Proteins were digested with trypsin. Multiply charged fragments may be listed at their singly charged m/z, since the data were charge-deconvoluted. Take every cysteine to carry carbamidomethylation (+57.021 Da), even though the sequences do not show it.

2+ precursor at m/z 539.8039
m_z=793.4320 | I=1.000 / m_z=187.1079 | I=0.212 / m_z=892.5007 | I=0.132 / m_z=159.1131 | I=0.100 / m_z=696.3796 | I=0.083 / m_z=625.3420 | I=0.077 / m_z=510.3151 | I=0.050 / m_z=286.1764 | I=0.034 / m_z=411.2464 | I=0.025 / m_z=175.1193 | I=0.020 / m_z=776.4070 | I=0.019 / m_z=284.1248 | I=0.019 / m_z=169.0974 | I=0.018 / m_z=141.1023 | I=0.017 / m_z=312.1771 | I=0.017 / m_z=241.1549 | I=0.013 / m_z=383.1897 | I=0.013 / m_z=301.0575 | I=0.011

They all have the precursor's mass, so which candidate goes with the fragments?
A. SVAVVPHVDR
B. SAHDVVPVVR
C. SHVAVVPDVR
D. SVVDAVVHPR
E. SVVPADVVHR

The answer is E, SVVPADVVHR.

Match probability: 0.99
Identified fragments:
159.1131 → a2
169.0974 → b2-H2O
175.1193 → y1
187.1079 → b2
284.1248 → int(PAD)
286.1764 → b3
312.1771 → y2
383.1897 → int(VPAD)
411.2464 → y3
510.3151 → y4
625.3420 → y5
696.3796 → y6
776.4070 → y7-NH3
793.4320 → y7
892.5007 → y8